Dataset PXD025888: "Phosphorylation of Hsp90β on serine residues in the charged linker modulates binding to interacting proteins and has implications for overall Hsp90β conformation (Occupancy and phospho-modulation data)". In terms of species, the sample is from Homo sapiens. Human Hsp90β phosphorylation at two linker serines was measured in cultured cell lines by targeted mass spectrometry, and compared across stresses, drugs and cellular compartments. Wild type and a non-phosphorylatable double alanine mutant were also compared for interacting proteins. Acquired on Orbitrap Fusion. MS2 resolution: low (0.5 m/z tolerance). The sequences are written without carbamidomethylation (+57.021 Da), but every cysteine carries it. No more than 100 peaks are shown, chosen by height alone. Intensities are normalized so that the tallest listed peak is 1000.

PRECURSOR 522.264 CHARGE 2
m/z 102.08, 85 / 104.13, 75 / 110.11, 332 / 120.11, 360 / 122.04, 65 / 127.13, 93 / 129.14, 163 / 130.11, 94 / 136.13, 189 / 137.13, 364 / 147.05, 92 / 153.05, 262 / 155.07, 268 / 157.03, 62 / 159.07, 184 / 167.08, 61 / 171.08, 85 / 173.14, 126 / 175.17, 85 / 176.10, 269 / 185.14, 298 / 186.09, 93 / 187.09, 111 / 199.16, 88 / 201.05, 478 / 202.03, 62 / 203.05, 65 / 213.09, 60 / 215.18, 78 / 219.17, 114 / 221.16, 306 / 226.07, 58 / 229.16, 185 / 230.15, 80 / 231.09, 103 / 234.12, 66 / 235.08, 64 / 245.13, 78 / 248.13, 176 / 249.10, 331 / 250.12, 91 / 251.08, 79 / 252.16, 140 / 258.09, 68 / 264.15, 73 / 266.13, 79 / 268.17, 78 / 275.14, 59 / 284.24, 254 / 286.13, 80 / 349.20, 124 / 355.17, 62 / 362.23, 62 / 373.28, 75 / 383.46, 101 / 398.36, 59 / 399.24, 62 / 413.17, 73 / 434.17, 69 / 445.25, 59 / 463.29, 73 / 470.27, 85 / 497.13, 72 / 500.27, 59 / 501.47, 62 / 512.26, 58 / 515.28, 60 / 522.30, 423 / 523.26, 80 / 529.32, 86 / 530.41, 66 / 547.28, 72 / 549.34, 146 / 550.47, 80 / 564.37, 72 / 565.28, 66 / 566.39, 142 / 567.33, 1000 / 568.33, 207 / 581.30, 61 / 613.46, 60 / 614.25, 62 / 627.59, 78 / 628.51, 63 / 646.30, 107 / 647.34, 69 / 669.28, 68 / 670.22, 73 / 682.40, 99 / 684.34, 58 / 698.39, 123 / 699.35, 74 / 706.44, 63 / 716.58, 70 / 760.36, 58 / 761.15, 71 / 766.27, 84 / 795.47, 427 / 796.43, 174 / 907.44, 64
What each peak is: imm M (104.13), y1-H2O+ (167.08), y1+ (185.14), a2+ (221.16), b2-H2O+ (231.09), b2+ (249.10), y2-H2O+ (264.15), y5++ (284.24), y3+ (383.46), y4+ (470.27), y5-H2O+ (549.34), y5+ (567.33), y5+ isotope (568.33), y6+ (698.39), y7+ (795.47), y7+ isotope (796.43)
Best match: FTPMPSTPR[+10.0083]
Estimated probability: 0.99
PTMs: a heavy SILAC label on R9; Chemical formula: C40[13C]6H72N8[15N]4O13S; Calculated monoisotopic mass: 1042.5145 Da; Backbone bonds with an ion: 6 of 8; Organism: Homo sapiens